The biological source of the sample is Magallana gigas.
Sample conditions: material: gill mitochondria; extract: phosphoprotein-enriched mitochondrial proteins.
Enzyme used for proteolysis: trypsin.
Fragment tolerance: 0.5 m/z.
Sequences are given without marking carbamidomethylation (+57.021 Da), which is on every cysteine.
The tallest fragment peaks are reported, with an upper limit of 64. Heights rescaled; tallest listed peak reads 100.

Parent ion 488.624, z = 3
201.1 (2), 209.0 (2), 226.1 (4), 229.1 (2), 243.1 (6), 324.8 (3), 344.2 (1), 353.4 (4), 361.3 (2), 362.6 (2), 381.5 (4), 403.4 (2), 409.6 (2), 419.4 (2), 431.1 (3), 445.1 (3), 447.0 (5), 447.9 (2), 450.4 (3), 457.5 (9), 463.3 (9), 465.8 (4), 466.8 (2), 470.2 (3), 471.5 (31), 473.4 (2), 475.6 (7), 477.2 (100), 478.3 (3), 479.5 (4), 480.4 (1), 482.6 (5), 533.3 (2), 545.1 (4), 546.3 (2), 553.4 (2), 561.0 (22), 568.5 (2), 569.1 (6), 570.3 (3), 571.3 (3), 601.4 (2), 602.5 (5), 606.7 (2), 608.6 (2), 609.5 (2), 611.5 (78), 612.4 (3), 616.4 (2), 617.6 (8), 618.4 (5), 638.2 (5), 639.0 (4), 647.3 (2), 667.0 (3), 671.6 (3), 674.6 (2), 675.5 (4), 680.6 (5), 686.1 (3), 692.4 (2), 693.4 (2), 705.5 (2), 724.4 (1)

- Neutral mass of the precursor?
  1462.850 Da. Working: subtract the proton mass 1.00728 from the m/z, then multiply by 3.

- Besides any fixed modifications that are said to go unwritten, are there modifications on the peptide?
  None.

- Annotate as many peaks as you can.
  561.0 = y10^2+; 611.5 = y11^2+ +T

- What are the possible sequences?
  1. NQTGLLLHDLVIK | 99%

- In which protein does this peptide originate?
  Eukaryotic translation initiation factor 4 gamma 1 (A0A8W8KB31), residues 1298 to 1310 (shared; other genes: 5).